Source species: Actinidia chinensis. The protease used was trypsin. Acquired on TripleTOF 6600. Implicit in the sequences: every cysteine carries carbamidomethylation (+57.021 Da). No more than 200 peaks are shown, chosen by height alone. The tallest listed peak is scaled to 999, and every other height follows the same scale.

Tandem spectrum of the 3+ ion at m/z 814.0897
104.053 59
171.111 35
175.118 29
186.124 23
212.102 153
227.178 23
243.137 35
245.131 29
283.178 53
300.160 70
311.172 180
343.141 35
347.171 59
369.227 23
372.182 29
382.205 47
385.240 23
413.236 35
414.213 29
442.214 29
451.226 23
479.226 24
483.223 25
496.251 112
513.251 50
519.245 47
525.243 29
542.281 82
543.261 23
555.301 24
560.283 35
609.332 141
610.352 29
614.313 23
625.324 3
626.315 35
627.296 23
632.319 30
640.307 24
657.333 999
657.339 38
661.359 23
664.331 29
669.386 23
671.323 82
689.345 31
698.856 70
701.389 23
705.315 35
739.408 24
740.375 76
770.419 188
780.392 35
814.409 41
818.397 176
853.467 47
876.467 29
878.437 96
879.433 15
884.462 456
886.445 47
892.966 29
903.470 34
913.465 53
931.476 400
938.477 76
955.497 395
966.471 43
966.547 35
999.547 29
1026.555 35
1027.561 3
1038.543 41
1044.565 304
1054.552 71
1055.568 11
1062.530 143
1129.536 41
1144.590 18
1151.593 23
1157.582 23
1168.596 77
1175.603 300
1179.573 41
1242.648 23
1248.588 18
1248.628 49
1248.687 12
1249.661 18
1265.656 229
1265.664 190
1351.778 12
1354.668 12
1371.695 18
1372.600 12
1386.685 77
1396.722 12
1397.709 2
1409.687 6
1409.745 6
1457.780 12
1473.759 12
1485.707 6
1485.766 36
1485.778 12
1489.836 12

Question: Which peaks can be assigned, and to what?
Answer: 175.118: y1 +R; 347.171: y3 +GD; 560.283: y5 +NV; 657.333: y6 +P; 770.419: y7 +L; 884.462: y8 +N; 955.497: y9 +A; 1054.552: y10 +V; 1168.596: y11 +N; 1265.656: y12 +P; 1396.722: y13 +M; 698.856: y13^2; 171.111: b2 +LG; 300.160: b3 +E; 413.236: b4 +I; 542.281: b5 +E; 671.323: b6 +E; 818.397: b7 +F; 931.476: b8 +I; 1044.565: b9 +L; 1175.603: b10 +M; 1386.685: b12 +PN; 1485.766: b13 +V; 543.261: y5-17; 640.307: y6-17; 938.477: y9-17; 1151.593: y11-17; 1248.628: y12-17; 876.467: y16-18^2; 1062.530: y19-17^2; 913.465: b8-18; 1026.555: b9-18; 1157.582: b10-18; 1457.780: a13; 212.102: internal PN; 245.131: internal LM; 311.172: internal PNV; 442.214: internal MPNV; 483.223: internal PNVGD; 496.251: internal PNVAN; 519.245: internal IEEF; 609.332: internal PNVANL; 104.053: imm M; 1027.561: b9-18 M+1

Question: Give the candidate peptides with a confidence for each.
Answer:
- LGEIEEFILMPNVANLPNVGDR, probability 99%

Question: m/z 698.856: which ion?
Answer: The ion y13^2 gives the peak at m/z 698.856; it corresponds to the last 13 residues (MPNVANLPNVGDR), charge 2+.